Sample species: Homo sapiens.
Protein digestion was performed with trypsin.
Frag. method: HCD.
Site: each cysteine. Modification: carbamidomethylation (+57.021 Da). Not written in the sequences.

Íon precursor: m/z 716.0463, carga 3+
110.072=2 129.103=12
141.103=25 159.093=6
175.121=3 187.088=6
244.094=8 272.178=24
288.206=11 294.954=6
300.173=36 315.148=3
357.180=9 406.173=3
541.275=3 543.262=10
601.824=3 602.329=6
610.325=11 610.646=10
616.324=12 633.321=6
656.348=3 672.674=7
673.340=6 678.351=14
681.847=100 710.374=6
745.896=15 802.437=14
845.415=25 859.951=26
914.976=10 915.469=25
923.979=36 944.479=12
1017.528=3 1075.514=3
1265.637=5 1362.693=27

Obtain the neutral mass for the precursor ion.
Evaluating 3 × (m/z − 1.00728) gives 2145.117 Da.

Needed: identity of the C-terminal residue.
Arginine, i.e. R.

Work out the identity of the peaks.
* 175.121 = y1
* 288.206 = y2
* 602.329 = y5
* 845.415 = y7
* 944.479 = y8
* 541.275 = y9++
* 1265.637 = y11
* 633.321 = y11++
* 1362.693 = y12
* 681.847 = y12++
* 745.896 = y13++
* 802.437 = y14++
* 859.951 = y15++
* 923.979 = y16++
* 616.324 = y16+++
* 678.351 = y17+++
* 300.173 = b2
* 543.262 = b4
* 656.348 = b5
* 601.824 = b10++
* 673.340 = y12-NH3++
* 914.976 = y16-H2O++
* 915.469 = y16-NH3++
* 272.178 = a2
* 710.374 = p-NH3+++
* 244.094 = internal-QD
* 315.148 = internal-WQ
* 357.180 = internal-QDL
* 110.072 = imm(H)
* 159.093 = imm(W)

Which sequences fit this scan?
- LWQDLKPPSHVENGQELR - very high, 99%